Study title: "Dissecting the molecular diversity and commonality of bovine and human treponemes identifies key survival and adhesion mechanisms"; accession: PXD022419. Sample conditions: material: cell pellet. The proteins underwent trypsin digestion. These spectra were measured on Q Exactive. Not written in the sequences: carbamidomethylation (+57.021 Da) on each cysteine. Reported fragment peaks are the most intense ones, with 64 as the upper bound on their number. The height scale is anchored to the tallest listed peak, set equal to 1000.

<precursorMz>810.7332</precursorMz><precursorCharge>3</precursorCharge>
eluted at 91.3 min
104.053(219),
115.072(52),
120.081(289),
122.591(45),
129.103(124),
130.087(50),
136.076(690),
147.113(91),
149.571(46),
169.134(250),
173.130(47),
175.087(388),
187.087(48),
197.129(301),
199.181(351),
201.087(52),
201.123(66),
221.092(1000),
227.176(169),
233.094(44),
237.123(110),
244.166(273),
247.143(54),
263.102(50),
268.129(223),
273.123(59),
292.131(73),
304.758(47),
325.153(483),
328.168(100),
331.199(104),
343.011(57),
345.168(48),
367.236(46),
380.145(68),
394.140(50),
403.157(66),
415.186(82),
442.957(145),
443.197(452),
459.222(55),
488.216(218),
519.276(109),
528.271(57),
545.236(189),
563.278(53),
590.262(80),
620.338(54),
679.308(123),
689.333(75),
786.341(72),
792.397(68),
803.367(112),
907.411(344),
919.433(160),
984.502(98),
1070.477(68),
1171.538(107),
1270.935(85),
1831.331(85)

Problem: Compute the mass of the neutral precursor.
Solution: 2429.178 Da, the result of (m/z minus 1.00728) times 3.

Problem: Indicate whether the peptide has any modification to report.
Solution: No, nothing to report.

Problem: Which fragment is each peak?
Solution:
* 104.053 = imm M
* 120.081 = imm F
* 129.103 = y1-18
* 130.087 = y1-17
* 136.076 = imm Y
* 147.113 = y1
* 199.181 = a2
* 227.176 = b2
* 244.166 = y2
* 328.168 = int(PVM)
* 331.199 = y3
* 380.145 = int(TYD)
* 394.140 = int(MDF)
* 443.197 = int(PVMD)
* 519.276 = y5
* 590.262 = int(PVMDF)
* 679.308 = y6
* 689.333 = int(PVMDFV)
* 792.397 = y7
* 907.411 = y8
* 1070.477 = y9
* 1171.538 = y10

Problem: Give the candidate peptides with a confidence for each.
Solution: {"LLPVMDFVNVMTYDLCTSSPK": "99%"}

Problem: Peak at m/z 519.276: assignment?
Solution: Ion: y5. m/z: 519.276. Corresponds to the last 5 residues (TSSPK), charge 1+.